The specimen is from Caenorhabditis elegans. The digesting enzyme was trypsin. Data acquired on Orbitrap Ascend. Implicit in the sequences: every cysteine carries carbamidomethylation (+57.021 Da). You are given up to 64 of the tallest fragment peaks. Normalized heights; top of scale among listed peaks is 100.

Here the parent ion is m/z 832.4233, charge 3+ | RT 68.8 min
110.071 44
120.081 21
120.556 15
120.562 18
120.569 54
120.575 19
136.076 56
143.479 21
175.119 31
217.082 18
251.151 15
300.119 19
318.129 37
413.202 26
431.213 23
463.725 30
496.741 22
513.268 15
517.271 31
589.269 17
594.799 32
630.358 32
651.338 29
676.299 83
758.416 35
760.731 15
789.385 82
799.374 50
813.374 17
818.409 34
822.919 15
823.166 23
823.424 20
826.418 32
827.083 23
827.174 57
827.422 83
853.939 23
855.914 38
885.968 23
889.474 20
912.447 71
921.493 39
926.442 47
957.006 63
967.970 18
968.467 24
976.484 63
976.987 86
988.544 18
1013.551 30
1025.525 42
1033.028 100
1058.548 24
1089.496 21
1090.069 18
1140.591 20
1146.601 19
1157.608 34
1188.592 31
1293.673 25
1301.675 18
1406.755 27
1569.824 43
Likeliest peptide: TDTIIQLLPEFLYHLSNGNER, carrying a sodium ion in place of a proton (+21.982 Da) at an undetermined site (probable, 90%)
Protein: Condensin complex subunit 1 (dpy-28, Q9U2M1); Location: 1268-1288; Protein's organism: Caenorhabditis elegans; Neutral mass: 2494.248 Da
Assigned peaks: 110.071 = imm(H), 120.081 = imm(F), 136.076 = imm(Y), 175.119 = y1, 217.082 = b2, 251.151 = internal HL, 300.119 = b3-H2O, 318.129 = b3, 413.202 = b4-H2O, 431.213 = b4, 463.725 = y8++, 589.269 = y5, 676.299 = y6, 789.385 = y7, 799.374 = y13++, 826.418 = parent-H2O+++, 853.939 = b14++, 855.914 = y14++, 912.447 = y15++, 926.442 = y8, 967.970 = y16-NH3++, 968.467 = y16-NH3++ 13C, 976.484 = y16++, 976.987 = y16++ 13C, 1033.028 = y17++, 1146.601 = b10, 1188.592 = y20-H2O++, 1293.673 = b11, 1406.755 = b12, 1569.824 = b13